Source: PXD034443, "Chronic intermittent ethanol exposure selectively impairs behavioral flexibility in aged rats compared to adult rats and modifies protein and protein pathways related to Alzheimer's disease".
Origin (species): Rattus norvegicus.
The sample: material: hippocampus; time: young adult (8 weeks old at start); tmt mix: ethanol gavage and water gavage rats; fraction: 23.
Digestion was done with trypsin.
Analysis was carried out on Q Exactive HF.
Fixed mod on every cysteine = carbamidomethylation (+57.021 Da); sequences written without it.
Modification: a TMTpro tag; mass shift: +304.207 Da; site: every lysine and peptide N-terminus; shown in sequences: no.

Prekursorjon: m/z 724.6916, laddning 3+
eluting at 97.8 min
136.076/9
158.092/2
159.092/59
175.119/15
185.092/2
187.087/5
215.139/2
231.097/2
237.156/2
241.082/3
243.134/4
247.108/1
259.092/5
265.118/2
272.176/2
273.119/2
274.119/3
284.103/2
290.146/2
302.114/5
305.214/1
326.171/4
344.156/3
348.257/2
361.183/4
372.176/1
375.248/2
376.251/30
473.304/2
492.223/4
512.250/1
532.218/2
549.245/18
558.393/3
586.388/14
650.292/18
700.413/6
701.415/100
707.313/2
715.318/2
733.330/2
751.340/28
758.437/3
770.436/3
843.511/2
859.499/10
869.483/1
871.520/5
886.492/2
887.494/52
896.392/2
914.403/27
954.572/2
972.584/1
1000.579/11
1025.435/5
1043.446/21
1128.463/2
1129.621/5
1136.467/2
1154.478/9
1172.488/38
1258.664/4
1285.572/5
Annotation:
  136.08 imm(Y)
  158.09 y1-NH3
  159.09 imm(W)
  175.12 y1
  215.14 internal-IE-CO
  231.10 internal-EE-CO
  241.08 internal-EE-H2O
  243.13 internal-IE
  247.11 internal-YT-H2O
  259.09 internal-EE
  265.12 internal-YT
  273.12 y2-NH3
  274.12 internal-DW-CO
  290.15 y2
  302.11 internal-DW
  305.21 cleaved tag
  326.17 internal-PID
  344.16 y3-NH3
  348.26 a1
  361.18 y3
  372.18 internal-IEE
  376.25 b1
  473.30 b2
  492.22 y4
  512.25 internal-PIDW
  532.22 y5-NH3
  549.25 y5
  558.39 a3
  586.39 b3
  650.29 y6
  701.42 b4
  733.33 y7-H2O
  751.34 y7
  859.50 a5
  869.48 b5-H2O
  887.49 b5
  896.39 y8-H2O
  914.40 y8
  972.58 a6
  1000.58 b6
  1025.44 y9-H2O
  1043.45 y9
  1129.62 b7
  1154.48 y10-H2O
  1172.49 y10
  1258.66 b8
  1285.57 y11
Match: APIDWIEEYTTGMADR
Posterior probability: 99%
Other candidates: n/a
Formula: C90[13C]7H147N21[15N]2O31S; Calculated mass: 2171.0530 Da; Intensity explained: 92%; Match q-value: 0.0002; Species: Rattus norvegicus; Measured neutral mass: 2171.053 Da